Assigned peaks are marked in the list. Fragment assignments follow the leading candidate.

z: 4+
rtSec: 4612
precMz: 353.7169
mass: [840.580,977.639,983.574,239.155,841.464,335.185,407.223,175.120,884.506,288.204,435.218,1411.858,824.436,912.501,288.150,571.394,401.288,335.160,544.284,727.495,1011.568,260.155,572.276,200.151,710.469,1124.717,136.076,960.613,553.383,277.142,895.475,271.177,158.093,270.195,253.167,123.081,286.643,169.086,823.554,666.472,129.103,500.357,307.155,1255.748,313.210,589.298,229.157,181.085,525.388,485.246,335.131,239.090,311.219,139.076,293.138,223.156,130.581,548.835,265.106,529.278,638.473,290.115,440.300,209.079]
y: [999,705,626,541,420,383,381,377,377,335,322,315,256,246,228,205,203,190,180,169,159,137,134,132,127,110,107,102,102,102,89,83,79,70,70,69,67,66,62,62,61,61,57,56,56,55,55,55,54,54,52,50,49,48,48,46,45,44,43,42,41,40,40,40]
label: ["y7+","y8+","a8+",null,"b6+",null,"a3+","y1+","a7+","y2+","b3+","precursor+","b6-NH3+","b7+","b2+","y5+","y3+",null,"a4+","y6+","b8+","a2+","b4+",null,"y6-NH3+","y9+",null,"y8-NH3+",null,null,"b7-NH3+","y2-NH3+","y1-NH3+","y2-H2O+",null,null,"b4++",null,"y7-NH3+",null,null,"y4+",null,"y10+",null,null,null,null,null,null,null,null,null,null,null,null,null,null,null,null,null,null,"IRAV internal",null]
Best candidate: RMFHIRAVILR
Chance of being right: 99%
Elemental formula: C64H110N22O12S
Calculated monoisotopic mass: 1410.8394 Da
Matched intensity: 73%
Bonds covered: 10 of 10
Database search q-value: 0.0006
Precursor neutral mass: 1410.838 Da

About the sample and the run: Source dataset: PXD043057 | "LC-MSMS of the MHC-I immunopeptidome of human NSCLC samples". The specimen is from Homo sapiens. Experimental condition: material: lung tumor tissue; clinical group: non-small cell lung carcinoma; extract: MHC class I immunoprecipitation (W6/32), eluted peptides. Digestion protocol: none (no protease). Which instrument? orbitrap.